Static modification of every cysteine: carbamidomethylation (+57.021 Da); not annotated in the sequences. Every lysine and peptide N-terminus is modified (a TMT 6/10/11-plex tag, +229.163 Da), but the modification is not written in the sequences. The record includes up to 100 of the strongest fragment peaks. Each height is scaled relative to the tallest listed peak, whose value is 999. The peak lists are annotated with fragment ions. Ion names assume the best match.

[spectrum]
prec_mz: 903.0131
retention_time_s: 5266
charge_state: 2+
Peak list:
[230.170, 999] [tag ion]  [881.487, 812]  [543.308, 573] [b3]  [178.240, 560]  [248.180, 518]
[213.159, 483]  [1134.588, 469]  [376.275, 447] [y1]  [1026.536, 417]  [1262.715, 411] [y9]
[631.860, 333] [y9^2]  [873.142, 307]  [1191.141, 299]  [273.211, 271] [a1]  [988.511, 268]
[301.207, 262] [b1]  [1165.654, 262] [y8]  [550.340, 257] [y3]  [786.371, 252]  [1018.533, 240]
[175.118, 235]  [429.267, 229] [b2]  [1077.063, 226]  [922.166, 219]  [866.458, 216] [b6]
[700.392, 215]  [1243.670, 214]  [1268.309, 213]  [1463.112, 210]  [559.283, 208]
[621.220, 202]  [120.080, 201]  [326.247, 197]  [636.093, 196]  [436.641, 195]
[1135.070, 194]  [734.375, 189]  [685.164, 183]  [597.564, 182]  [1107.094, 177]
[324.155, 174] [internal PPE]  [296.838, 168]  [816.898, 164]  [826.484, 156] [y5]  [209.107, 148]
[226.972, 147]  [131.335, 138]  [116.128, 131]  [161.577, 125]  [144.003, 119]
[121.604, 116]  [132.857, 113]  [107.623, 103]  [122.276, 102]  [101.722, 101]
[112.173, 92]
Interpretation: AQNPPELYLSSK 99%
Calculated mass: 1804.0136 Da | Mass error: -1.1 ppm | Source protein: BAG family molecular chaperone regulator 5 (BAG5, A0ABI7XE25) | Position in protein: 333-344 | Organism: Felis catus | Observed mass: 1804.012 Da

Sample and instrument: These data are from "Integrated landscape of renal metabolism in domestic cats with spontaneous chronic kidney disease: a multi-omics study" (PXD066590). Organism(s): Felis catus. Sample conditions: material: kidney cortex. The protease used was trypsin. Instrument | Orbitrap Fusion Lumos.